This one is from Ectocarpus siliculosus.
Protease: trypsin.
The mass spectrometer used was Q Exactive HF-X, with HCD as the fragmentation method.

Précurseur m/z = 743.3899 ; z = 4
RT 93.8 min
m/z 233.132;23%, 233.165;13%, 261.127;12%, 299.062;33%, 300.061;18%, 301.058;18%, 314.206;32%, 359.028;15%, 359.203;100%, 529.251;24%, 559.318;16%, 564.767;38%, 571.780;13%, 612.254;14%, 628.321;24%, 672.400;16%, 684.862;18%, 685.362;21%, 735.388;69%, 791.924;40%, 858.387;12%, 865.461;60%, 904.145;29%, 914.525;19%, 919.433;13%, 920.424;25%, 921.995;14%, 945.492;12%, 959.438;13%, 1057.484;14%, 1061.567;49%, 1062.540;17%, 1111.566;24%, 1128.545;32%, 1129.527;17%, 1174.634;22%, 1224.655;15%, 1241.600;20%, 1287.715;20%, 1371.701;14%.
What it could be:
  M(+15.99)LGERPEVEALFLTLLQASREPDPSR: high
Molecular formula: C129H212N36O42S; Theoretical neutral mass: 2969.5281 Da; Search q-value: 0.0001; Protein: Phosphoinositide phospholipase C (Esi_0000_0131, D8LB03); Protein positions: 201-226; Species: Ectocarpus siliculosus; Residues whose order the peaks leave open: M1-L2, G3-E9, Q17-D23, P24-R26
Fragment assignments: 359.203 y3; 571.780 y10(2+); 628.321 y11(2+); 684.862 y12(2+); 735.388 y13(2+); 791.924 y14(2+); 865.461 y15(2+); 921.995 y16(2+); 904.145 y24(3+); 261.127 b2; 1057.484 b9; 529.251 b9(2+); 1128.545 b10; 564.767 b10(2+); 1241.600 b11; 233.132 a2; 685.362 y12(2+) M+1